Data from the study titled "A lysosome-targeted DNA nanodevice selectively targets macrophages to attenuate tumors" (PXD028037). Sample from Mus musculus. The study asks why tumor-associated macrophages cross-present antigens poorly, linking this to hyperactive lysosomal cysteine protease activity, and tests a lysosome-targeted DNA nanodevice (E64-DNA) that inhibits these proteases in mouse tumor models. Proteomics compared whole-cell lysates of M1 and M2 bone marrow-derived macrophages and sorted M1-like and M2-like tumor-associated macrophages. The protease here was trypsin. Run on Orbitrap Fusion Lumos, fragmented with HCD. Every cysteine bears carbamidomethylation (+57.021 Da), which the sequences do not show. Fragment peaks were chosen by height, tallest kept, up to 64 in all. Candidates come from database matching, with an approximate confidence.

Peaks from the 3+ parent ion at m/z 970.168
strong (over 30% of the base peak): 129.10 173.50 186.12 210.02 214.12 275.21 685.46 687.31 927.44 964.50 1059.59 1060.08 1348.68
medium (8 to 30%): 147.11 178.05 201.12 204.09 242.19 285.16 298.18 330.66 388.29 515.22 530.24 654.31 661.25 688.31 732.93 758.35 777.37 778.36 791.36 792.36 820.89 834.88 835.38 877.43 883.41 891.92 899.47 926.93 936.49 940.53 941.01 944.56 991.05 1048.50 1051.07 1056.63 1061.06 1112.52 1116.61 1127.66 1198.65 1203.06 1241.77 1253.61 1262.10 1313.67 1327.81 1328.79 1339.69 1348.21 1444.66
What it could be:
  NVADDYIHTAACLHSLALEEPTVIKK 99%
PTMs: only the fixed ones | Chemical formula: C128H206N34O41S | Matched intensity: 54% | Backbone bonds with an ion: 15 of 25 | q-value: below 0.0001 | Order not shown by the fragments: N1-V2, Y6-I7, A10-L13, L18-E20, P21-V23
Annotation:
* 129.10 = y1-H2O
* 147.11 = y1
* 186.12 = a2
* 201.12 = internal-SL
* 214.12 = b2
* 242.19 = internal-IK
* 275.21 = y2
* 285.16 = b3
* 298.18 = internal-PTV
* 388.29 = y3
* 515.22 = b5
* 661.25 = b6-NH3
* 685.46 = y6
* 732.93 = y13++
* 791.36 = b7
* 834.88 = b15++
* 835.38 = b15++ M+1
* 926.93 = b17++
* 927.44 = b17++ M+1
* 940.53 = y17++
* 964.50 = parent-NH3+++
* 991.05 = y18++
* 1051.07 = y19-NH3++
* 1056.63 = y9
* 1059.59 = y19++
* 1112.52 = b20++
* 1127.66 = y10
* 1203.06 = b22-NH3++
* 1327.81 = y12
* 1339.69 = y24-NH3++
* 1348.21 = y24++
* 1444.66 = b13